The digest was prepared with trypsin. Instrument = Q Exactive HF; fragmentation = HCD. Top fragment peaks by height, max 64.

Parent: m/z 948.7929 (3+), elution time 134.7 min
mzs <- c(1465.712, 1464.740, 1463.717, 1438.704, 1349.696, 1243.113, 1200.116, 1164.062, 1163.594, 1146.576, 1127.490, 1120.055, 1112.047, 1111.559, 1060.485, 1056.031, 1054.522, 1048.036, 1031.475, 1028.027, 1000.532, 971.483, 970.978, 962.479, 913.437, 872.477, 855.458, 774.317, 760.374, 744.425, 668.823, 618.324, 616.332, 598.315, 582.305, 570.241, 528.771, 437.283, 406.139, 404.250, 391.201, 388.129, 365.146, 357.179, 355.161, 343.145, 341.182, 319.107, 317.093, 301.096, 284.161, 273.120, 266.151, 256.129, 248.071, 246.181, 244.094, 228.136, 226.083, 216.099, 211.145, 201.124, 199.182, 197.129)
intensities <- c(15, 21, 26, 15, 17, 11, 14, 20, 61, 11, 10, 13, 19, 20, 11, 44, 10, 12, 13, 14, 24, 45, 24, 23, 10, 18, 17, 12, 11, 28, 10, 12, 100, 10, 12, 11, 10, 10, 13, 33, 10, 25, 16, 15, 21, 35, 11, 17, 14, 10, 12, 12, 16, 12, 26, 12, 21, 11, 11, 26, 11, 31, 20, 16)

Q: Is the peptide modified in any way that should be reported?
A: Yes, namely carbamidomethylation on C3.

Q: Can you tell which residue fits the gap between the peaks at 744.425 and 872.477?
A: Peak-to-peak difference 128.052; matches glutamine (Q), residue mass 128.059.

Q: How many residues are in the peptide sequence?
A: Residue count: 25.

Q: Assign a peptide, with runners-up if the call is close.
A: ISC[Carbamidomethyl]SASQGISNYLNWYQQKPDGTVK - 99%

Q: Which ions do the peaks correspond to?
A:
201.124,b_2+
216.099,int SQ
228.136,int LN
246.181,y_2+
248.071,int SC[Carbamidomethyl]
273.120,int SQG
301.096,int C[Carbamidomethyl]SA-H2O
319.107,int C[Carbamidomethyl]SA
341.182,int KPD
343.145,b_3-H2O+
365.146,int SNY
404.250,y_4+
406.139,int SC[Carbamidomethyl]SA
582.305,y_10++
598.315,y_6-H2O+
616.332,y_6+
744.425,y_7+
774.317,b_8-NH3+
855.458,y_8-NH3+
872.477,y_8+
962.479,y_16-NH3++
970.978,y_16++
971.483,y_16++ 13C
1000.532,y_9+
1056.031,y_18++
1111.559,y_19-NH3++
1120.055,y_19++
1146.576,y_10-NH3+
1163.594,y_10+
1349.696,y_11+
1463.717,y_12+

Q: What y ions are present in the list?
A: y2, y4, y6, y7, y8, y9, y10, y11, y12, y16, y18 and y19.